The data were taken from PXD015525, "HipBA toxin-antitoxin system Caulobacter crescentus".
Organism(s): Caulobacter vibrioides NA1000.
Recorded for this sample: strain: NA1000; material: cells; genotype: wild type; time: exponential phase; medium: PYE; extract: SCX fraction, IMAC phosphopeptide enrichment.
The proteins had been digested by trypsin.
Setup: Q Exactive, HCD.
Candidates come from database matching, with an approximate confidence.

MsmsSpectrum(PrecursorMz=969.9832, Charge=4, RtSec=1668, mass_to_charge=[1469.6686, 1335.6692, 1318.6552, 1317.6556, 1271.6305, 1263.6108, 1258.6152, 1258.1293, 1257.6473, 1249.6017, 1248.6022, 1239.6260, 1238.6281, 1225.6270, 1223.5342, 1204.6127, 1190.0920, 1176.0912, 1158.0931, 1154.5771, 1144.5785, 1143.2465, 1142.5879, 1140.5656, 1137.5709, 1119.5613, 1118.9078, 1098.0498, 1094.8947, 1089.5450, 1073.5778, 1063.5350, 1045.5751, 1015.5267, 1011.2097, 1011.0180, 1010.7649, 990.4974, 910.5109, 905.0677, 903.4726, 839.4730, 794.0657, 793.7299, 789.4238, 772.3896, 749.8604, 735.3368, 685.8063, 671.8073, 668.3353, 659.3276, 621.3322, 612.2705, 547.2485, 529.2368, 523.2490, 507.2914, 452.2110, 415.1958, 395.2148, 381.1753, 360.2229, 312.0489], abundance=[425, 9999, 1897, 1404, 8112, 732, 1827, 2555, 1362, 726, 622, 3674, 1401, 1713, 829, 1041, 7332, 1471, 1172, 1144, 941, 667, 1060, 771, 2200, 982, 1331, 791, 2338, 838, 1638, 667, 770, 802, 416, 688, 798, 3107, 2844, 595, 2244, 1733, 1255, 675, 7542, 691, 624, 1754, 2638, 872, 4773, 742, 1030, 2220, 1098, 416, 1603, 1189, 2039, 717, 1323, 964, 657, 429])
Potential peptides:
* LM[Oxidation]DDRTPSYQFVPIRVTGTNAYPTFSNPANFNVK (90%)
Modifications: oxidation on M2; Monoisotopic mass: 3875.8941 Da; Share of listed intensity explained: 62%; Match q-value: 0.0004; Protein match: TonB-dependent receptor (CCNA_03248, A0A0H3CB68); Residues whose order the peaks leave open: L1-Q10, P13-N20, P28-A29, N32-K34
Peak annotations: 1335.6692 y12, 1271.6305 b22 2+, 789.4238 y7, 1190.0920 b21 2+, 668.3353 y12 2+, 990.4974 y9, 685.8063 b11 2+, 903.4726 y8, 612.2705 b10 2+, 1137.5709 y10, 1318.6552 y12-NH3, 735.3368 b12 2+, 1317.6556 y12-H2O, 1238.6281 y11, 395.2148 y7 2+, 794.0657 b21 3+ M+1, 507.2914 y4, 1154.5771 b20 2+, 547.2485 internal-PTFSN, 1204.6127 y22 2+, 621.3322 y5, 1119.5613 y10-H2O, 1223.5342 b10, 659.3276 y12-H2O 2+, 772.3896 y7-NH3, 793.7299 b21 3+, 360.2229 y3, 749.8604 y13 2+, 1469.6686 b12